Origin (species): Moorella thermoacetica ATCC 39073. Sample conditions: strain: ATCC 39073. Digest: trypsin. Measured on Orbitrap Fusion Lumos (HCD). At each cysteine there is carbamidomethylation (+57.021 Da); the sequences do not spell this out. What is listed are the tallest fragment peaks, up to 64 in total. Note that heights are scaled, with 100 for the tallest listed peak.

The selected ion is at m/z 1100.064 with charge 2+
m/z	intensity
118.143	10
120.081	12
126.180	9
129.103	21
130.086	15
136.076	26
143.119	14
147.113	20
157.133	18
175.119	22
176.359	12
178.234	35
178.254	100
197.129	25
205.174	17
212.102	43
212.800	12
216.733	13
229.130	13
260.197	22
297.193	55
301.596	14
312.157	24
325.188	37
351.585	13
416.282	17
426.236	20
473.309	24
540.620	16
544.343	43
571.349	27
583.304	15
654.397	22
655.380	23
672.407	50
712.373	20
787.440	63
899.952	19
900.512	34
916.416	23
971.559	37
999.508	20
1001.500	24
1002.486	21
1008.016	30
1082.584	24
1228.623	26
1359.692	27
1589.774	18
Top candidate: ALPGGLTTEMEQALN[Deamidated]QAGGVLK
Reliability: very likely
Molecular formula: C94H159N25O33S; Matched intensity: 49%; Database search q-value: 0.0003; Organism: Moorella thermoacetica; Order not shown by the fragments: A1-L2, P3-T7, T8-E9, M10-Q12, G19-V20
Assignments: 129.103 [y1-H2O], 130.086 [y1-NH3], 147.113 [y1], 157.133 [a2], 212.102 [internal PGG], 260.197 [y2], 325.188 [internal LPGG], 416.282 [y4], 426.236 [internal PGGLT], 473.309 [y5], 544.343 [y6], 655.380 [y7-NH3], 672.407 [y7], 787.440 [y8], 900.512 [y9], 971.559 [y10], 999.508 [y20-NH3^2], 1008.016 [y20^2], 1082.584 [y11-NH3], 1359.692 [y13], 1589.774 [y15]